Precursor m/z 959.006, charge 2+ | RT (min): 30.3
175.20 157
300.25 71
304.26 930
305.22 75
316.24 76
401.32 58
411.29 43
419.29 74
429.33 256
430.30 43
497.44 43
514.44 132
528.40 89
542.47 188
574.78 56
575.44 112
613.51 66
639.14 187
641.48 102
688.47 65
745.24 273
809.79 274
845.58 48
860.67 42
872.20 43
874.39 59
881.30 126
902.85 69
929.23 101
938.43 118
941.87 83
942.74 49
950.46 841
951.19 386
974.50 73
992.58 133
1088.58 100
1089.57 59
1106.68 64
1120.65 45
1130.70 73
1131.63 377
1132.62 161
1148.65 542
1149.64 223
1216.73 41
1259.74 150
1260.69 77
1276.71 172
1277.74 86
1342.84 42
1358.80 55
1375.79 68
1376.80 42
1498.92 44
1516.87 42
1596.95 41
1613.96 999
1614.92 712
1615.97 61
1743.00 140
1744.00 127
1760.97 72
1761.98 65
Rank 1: LGEELVKPIYAERDER
Posterior probability: 0.99
Mods: none
Calculated mass: 1916.0003 Da
Neutral mass: 1915.997 Da
Order taken from the database: G2-E3, P8-I9, Y10-E12
Marked peaks: 175.20: y1; 304.26: y2; 419.29: y3; 575.44: y4; 938.43: y7; 1148.65: y9; 574.78: y9 2+; 1276.71: y10; 639.14: y10 2+; 1375.79: y11; 688.47: y11 2+; 745.24: y12 2+; 809.79: y13 2+; 902.85: y15 2+; 300.25: b3; 429.33: b4; 542.47: b5; 641.48: b6; 1342.84: b12; 1498.92: b13; 1613.96: b14; 1743.00: b15; 872.20: b15 2+; 1130.70: y9-H2O; 1131.63: y9-NH3; 1259.74: y10-NH3; 1358.80: y11-NH3; 411.29: b4-H2O; 1596.95: b14-NH3; 514.44: a5; 613.51: a6; 950.46: precursor-H2O 2+; 430.30: b4 iso1; 1132.62: y9-NH3 iso1; 1149.64: y9 iso1; 1260.69: y10-NH3 iso1; 1277.74: y10 iso1; 1376.80: y11 iso1; 1614.92: b14 iso1; 1744.00: b15 iso1

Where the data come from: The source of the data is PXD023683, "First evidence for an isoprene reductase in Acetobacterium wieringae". Recorded for this sample: organism: enrichment culture (Acetobacterium wieringae and Comamonas sp.); material: cells; medium: H2/bicarbonate minimal medium; treatment: no isoprene; time: 10 days. enzyme=trypsin. Tandem mass spectra were obtained on Orbitrap Fusion Lumos by means of HCD fragmentation. Fragments were measured at unit resolution, so match them within 0.5 m/z.